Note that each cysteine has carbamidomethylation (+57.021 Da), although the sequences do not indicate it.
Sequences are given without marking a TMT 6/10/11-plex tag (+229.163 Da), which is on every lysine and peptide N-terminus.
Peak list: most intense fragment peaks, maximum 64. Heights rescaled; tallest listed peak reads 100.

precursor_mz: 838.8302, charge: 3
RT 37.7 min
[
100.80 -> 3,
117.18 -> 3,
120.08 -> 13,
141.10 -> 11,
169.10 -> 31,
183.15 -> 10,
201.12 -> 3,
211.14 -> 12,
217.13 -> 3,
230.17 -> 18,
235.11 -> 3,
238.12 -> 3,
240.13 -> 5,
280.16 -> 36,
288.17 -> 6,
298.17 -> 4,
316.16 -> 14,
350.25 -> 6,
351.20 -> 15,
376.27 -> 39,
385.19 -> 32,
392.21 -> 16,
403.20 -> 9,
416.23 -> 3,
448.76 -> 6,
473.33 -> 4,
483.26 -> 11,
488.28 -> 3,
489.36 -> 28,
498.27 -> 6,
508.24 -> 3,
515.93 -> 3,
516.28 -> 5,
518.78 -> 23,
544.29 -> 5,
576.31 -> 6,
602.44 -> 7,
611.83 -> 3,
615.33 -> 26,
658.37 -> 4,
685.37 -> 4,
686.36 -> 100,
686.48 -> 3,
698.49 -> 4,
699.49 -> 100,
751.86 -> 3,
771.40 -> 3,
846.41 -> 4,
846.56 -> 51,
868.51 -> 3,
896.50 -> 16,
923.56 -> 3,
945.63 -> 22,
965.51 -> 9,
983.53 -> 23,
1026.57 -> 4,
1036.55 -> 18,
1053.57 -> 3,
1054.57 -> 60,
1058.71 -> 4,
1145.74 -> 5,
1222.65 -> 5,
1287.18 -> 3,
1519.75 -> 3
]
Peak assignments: y1 (376.27), y2 (489.36), y3 (602.44), y4 (699.49), y4^2 (350.25), y5 (846.56), y6 (945.63), y7 (1058.71), y8 (1145.74), b4 (544.29), b5 (615.33), b6 (686.36), b8 (896.50), b9 (983.53), b10 (1054.57), b12 (1222.65), b10-H2O (1036.55), a6 (658.37), a10 (1026.57), internal-AP-CO (141.10), internal-AP (169.10), internal-PL-CO (183.15), internal-LS (201.12), internal-PL (211.14), internal-FS (235.11), internal-AAP (240.13), internal-PLS-H2O (280.16), internal-PLS (298.17), internal-PAF (316.16), internal-PAFS (403.20), internal-PAFSL (516.28), F immonium (120.08), whole tag (230.17)
Possible sequences:
1) GEAGAAPLSAPAFSLVFPLLK (very strong, 99%)
Elemental formula: C114[13C]8H194N24[15N]2O30
Precursor mass error: +1.0 ppm
Species: Gallus gallus

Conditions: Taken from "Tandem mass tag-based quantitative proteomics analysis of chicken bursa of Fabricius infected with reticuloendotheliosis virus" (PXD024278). The specimen is from Gallus gallus. Recorded for this sample: strain: specific-pathogen-free chicken; material: bursa of Fabricius; fraction: 5. Digestion of the proteins employed trypsin. Acquisition details: instrument Q Exactive Plus, fragmentation HCD.